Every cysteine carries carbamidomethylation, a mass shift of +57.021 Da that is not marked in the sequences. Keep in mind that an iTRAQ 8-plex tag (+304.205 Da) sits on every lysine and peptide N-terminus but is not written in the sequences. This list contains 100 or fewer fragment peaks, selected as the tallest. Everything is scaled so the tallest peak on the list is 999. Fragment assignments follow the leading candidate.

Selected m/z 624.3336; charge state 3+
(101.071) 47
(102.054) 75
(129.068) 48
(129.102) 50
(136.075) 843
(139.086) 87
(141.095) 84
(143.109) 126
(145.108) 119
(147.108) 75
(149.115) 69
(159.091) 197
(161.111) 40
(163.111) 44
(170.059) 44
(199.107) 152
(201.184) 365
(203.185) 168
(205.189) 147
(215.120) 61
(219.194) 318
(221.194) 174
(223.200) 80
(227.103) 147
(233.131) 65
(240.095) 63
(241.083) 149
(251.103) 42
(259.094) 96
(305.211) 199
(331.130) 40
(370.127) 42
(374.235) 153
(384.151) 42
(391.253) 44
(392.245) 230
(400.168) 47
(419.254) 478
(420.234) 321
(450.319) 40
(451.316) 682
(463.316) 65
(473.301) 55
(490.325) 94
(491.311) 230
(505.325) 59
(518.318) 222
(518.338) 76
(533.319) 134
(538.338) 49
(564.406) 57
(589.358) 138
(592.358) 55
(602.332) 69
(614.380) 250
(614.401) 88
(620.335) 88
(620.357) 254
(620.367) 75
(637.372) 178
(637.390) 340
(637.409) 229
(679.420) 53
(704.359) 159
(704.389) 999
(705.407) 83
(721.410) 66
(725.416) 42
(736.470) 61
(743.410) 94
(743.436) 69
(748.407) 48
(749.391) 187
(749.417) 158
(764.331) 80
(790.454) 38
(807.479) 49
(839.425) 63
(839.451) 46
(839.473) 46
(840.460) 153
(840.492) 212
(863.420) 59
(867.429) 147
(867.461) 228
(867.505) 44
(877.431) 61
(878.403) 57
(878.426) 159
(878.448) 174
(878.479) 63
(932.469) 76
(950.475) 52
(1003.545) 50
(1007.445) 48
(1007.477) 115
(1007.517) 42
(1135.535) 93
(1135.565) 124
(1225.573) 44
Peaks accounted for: 101.071 (imm Q) | 102.054 (imm E) | 159.091 (imm W) | 305.211 (intact tag) | 392.245 (b1) | 451.316 (y1) | 463.316 (a2) | 473.301 (b2-18) | 491.311 (b2) | 592.358 (a3) | 602.332 (b3-18) | 620.357 (b3) | 620.367 (y2-17) | 637.390 (y2) | 736.470 (y3) | 749.391 (b4) | 878.448 (b5) | 1007.477 (b6) | 1135.535 (b7)
Proposed peptide: SVEEEEQVWK (confidence 99%)
Modifications: only the fixed ones
Calculated monoisotopic mass: 1869.9934 Da
Precursor mass error: -7.7 ppm
Bond coverage: 9 of 9
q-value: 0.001
Precursor neutral mass: 1869.979 Da

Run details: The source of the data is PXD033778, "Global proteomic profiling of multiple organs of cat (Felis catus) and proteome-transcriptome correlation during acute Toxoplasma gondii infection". The biological material was derived from Felis catus. Sample details: time: 7 days post-infection. The digesting enzyme was trypsin. Measurements were performed with TripleTOF 5600 as the instrument.